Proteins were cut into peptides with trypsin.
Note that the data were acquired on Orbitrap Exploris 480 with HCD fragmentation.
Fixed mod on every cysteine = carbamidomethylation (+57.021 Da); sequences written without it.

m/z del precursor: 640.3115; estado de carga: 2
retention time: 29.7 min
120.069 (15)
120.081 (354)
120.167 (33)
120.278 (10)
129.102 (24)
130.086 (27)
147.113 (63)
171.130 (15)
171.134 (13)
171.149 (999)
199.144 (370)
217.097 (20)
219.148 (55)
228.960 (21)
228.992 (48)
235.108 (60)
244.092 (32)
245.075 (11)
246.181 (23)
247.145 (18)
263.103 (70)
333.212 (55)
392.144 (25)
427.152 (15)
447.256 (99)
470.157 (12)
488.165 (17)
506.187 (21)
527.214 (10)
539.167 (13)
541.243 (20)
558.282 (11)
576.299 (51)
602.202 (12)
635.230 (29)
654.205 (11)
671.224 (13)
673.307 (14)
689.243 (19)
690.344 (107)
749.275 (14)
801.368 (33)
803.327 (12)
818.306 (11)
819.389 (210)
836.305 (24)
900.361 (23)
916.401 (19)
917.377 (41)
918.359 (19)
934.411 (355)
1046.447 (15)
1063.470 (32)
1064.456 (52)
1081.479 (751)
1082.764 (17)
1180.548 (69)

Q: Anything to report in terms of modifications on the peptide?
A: No, none.

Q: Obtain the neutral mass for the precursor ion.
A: A neutral mass of 1278.608 Da follows from (m/z − 1.00728) × 2.

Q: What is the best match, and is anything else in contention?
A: VVFDENENSVK (99%)

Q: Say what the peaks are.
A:
a2 171.15
y9 1081.48
b2 199.14
y8 934.41
imm F 120.08
y7 819.39
y6 690.34
y4 447.26
internal FD 263.10
y10 1180.55
y1 147.11
internal FD-CO 235.11
y3 333.21
internal VF-CO 219.15
y9-NH3 1064.46
y5 576.30
y8-NH3 917.38
y7-H2O 801.37
y9-H2O 1063.47
internal EN 244.09
y1-NH3 130.09
internal FDE 392.14
y1-H2O 129.10
y2 246.18
internal FDEN 506.19
y9^2+ 541.24
y8-H2O 916.40
internal VF 247.15
internal DENE 488.17
internal DE 245.08

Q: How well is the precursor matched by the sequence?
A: The deviation from the calculated m/z of 640.3119 is -0.6 ppm.

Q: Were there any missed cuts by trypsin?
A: No.